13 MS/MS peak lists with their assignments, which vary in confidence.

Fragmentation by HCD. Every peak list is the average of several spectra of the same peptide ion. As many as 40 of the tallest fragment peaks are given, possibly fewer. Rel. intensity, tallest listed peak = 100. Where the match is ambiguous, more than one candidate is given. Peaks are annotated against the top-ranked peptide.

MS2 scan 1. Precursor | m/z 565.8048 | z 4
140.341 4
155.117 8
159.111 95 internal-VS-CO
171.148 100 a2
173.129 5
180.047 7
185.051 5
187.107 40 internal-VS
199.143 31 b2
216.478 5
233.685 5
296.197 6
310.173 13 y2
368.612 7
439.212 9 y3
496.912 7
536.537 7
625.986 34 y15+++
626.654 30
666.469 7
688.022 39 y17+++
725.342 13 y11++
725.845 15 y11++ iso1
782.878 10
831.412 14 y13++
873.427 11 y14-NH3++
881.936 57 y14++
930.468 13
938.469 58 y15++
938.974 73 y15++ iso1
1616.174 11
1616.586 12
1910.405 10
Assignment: VVSVLTVLHQDW[Oxidation]LNGK[Oxidation]EYK 55% or VVSVLTVLH[Oxidation]QDWLNGK[Oxidation]EYK 35%
Positional isomers that this scan does not fully resolve.

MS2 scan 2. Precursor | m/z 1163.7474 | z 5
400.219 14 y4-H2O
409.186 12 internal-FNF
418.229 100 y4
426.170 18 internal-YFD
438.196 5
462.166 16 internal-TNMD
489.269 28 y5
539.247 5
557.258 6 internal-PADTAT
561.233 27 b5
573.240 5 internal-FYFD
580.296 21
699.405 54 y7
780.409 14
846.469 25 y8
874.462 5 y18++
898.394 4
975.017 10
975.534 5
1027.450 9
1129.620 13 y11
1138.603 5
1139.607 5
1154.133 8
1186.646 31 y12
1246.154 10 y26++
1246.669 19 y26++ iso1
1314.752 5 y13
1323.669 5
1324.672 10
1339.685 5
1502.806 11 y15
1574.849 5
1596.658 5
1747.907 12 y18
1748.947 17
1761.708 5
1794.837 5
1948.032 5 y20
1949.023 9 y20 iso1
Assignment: VTNMDPADTATYYC[Carbamidomethyl]ARDM[Oxidation]IFNFYFDVWGQGTTVTVSSASTKGPSVFPLAPSSK 35% or VTNMDPADTATYYC[Carbamidomethyl]ARDMIFNFYFDVW[Oxidation]GQGTTVTVSSASTKGPSVFPLAPSSK 15%
Positional isomers that this scan does not fully resolve.

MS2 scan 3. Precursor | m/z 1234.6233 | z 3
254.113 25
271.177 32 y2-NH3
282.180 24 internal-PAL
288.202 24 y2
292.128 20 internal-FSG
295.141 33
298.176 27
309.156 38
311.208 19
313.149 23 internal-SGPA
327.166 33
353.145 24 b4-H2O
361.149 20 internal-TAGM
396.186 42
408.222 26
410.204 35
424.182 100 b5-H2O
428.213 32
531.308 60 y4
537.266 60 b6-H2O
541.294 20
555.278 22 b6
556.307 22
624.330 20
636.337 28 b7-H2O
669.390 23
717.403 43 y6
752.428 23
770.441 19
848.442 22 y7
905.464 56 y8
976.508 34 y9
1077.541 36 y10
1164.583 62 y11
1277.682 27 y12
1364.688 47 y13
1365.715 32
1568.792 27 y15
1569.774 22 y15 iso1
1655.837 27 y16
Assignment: ESGPALVKPTQ[Deamidated]TLTLTC[Carbamidomethyl]TFSGFSLSTAGMSVGWIR 90%
Calculated monoisotopic mass: 3700.8481 Da
Cleavages seen: 13 of 34

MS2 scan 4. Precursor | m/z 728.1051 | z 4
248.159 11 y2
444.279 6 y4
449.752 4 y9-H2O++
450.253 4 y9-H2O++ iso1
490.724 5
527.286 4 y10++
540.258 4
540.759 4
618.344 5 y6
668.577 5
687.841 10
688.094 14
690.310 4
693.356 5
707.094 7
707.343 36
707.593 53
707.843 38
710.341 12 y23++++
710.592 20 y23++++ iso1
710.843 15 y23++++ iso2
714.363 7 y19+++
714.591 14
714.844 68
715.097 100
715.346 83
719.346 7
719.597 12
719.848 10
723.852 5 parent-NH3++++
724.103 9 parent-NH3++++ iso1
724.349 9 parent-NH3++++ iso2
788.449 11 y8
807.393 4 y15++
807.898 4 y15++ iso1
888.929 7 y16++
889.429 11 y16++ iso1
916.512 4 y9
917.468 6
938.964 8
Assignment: ADYEK[Hex]HKVYAC[Carbamidomethyl]EVTHQGLSSPVTK 50% or ADYEKHK[Hex]VYAC[Carbamidomethyl]EVTHQGLSSPVTK 40%
Positional isomers that this scan does not fully resolve.

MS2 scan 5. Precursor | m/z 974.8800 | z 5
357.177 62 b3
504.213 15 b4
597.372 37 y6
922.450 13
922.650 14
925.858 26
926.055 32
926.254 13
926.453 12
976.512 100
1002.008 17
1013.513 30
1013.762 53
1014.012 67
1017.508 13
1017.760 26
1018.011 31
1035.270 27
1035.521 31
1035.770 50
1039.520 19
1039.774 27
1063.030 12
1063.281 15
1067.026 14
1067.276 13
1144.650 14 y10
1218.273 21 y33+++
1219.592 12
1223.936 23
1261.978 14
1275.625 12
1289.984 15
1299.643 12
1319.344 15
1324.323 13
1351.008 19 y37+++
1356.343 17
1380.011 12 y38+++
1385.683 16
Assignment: DIQM[Oxidation]TQSPSTLSASVGDRVTITC[Carbamidomethyl]SASSRVGYMHWYQQKPGKAPK 35% or DIQMTQSPSTLSASVGDRVTITC[Carbamidomethyl]SASSRVGYM[Oxidation]HWYQQKPGKAPK 15%
Positional isomers that this scan does not fully resolve.

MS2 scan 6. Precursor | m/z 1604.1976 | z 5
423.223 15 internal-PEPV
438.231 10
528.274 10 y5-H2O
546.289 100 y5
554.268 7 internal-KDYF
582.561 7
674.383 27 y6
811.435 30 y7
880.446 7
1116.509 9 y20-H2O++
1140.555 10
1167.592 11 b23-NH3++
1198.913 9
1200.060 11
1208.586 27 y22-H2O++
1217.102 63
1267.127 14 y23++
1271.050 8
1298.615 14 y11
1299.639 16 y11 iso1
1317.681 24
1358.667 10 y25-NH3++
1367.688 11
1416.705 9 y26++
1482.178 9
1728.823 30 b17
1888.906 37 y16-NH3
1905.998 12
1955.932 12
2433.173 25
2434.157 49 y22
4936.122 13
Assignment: STSGGTAALGC[Carbamidomethyl]LVKDYFPEPVTVSWNSGALTSGVHTFPAVLQSSGLYSLSSVVTVPSSSLGTQ[Deamidated]TYIC[Carbamidomethyl]NVNHKPSNTK 15% or STSGGTAALGC[Carbamidomethyl]LVKDYFPEPVTVSWNSGALTSGVHTFPAVLQ[Deamidated]SSGLYSLSSVVTVPSSSLGTQTYIC[Carbamidomethyl]NVNHKPSNTK 15% or STSGGTAALGC[Carbamidomethyl]LVKDYFPEPVTVSWNSGALTSGVHTFPAVLQSSGLYSLSSVVTVPSSSLGTQTYIC[Carbamidomethyl]NVN[Deamidated]HKPSNTK 10% or STSGGTAALGC[Carbamidomethyl]LVKDYFPEPVTVSWN[Deamidated]SGALTSGVHTFPAVLQSSGLYSLSSVVTVPSSSLGTQTYIC[Carbamidomethyl]NVNHKPSNTK 10%
Positional isomers that this scan does not fully resolve.

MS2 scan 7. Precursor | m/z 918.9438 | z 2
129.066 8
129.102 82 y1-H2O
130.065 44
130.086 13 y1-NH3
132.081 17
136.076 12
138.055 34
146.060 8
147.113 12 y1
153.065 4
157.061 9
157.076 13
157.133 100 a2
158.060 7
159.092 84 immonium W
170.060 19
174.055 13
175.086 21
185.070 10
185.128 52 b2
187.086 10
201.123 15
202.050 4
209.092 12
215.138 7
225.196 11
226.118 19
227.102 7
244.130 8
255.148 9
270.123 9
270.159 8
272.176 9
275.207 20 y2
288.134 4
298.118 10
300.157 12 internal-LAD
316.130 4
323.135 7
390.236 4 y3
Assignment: ALEW[Oxidation]LADIW[Oxidation]W[Oxidation]DDKK 90%
Calculated monoisotopic mass: 1835.8730 Da
Cleavages seen: 4 of 13

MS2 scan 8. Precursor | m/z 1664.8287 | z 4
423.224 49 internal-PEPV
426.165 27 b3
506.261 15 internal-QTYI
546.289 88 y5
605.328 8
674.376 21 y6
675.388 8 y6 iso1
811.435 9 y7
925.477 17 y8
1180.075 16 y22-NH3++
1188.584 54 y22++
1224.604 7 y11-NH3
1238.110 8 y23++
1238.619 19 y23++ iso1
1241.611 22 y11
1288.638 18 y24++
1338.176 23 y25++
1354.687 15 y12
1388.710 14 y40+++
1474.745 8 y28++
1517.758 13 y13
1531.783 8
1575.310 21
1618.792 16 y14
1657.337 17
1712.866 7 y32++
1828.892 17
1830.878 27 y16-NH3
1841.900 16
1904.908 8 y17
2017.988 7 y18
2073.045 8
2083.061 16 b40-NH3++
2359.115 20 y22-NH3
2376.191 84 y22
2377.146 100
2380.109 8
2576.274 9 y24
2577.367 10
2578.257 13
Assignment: DYFPEPVTVSWNSGALTSGVHTFPAVLQSSGLYSLSSVVTVPSSSLGTQTYICNVNHKPSNTK 90%
Calculated monoisotopic mass: 6655.2857 Da
Cleavages seen: 18 of 62

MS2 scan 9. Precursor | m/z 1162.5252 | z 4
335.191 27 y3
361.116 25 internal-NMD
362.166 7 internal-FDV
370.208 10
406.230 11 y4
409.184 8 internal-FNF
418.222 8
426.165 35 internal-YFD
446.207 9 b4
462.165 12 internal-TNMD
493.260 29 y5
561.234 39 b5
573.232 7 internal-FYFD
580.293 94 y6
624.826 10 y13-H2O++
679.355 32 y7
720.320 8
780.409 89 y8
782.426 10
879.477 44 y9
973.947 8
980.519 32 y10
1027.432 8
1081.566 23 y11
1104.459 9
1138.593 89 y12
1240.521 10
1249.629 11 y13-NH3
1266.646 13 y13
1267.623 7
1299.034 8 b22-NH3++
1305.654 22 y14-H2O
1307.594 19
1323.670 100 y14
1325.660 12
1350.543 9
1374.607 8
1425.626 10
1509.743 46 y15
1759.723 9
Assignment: VTNMDPADTATYYC[Carbamidomethyl]ARDM[Oxidation]IFNFYFDVWGQGTTVTVSSASTK 80% or VTNMDP[Oxidation]ADTATYYC[Carbamidomethyl]ARDMIFNFYFDVWGQGTTVTVSSASTK 10%
Positional isomers that this scan does not fully resolve.

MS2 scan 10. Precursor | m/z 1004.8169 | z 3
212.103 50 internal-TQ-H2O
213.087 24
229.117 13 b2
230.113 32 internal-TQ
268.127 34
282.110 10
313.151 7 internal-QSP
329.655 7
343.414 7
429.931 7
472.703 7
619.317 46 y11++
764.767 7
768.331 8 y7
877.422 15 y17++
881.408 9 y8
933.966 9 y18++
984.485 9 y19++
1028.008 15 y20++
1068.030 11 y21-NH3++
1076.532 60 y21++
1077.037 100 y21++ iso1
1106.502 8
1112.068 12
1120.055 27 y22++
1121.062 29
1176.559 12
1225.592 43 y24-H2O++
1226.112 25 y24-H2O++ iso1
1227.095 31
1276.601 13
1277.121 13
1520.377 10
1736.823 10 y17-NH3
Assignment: DIQM[Carbamidomethyl]TQSPSTLSASVGDRVTITC[Carbamidomethyl]SASSR 90%
Calculated monoisotopic mass: 3011.4288 Da
Cleavages seen: 10 of 27

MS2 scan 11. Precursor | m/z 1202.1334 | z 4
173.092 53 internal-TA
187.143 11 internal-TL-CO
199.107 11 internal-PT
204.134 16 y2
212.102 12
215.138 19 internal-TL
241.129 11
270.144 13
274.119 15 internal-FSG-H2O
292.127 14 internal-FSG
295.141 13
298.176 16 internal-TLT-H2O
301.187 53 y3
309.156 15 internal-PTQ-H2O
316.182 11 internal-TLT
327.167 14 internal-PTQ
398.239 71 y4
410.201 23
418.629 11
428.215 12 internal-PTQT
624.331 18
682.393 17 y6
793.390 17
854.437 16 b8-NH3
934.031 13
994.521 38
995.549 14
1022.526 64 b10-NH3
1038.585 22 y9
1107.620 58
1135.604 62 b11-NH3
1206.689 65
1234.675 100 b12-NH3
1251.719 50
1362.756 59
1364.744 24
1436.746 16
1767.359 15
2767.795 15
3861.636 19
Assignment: QVTLRESGPALVKPTQTLTLTC[Carbamidomethyl]TFSGFSLSTAGMSVGWIRQPPGK 60%

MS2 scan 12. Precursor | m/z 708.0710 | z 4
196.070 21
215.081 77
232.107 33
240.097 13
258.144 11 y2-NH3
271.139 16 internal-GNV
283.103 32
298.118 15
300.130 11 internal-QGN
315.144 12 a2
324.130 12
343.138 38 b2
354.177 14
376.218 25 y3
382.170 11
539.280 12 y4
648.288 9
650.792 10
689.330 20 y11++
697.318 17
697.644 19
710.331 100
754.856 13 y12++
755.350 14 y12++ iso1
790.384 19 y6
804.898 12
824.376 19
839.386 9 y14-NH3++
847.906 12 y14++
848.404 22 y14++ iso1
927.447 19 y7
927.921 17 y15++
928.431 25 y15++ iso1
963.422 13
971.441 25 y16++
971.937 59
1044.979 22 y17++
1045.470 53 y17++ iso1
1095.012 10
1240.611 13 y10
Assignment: W[Formyl]QQGNVFSC[Carbamidomethyl]SVMHEALHNHYTQK 99%
Calculated monoisotopic mass: 2828.2548 Da
Cleavages seen: 12 of 22

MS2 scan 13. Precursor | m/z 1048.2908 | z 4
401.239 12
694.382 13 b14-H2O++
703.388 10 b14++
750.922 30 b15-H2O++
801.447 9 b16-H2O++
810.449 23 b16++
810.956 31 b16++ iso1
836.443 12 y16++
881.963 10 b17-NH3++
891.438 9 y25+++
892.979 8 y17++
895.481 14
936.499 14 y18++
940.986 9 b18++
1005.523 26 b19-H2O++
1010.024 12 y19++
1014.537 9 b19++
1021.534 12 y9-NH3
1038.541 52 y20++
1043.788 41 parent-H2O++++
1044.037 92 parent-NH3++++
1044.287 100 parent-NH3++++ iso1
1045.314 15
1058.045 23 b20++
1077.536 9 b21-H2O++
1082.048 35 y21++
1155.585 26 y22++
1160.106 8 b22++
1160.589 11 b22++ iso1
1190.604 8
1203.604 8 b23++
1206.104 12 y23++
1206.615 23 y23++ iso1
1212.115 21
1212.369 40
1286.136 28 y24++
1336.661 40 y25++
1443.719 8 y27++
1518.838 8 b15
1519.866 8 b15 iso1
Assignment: E[Glu->pyro-Glu]SGPALVKPTQTLTLTC[Carbamidomethyl]TFSGFSLSTAGMSVGWIRQPPGK 90%
Calculated monoisotopic mass: 4189.1340 Da
Cleavages seen: 12 of 39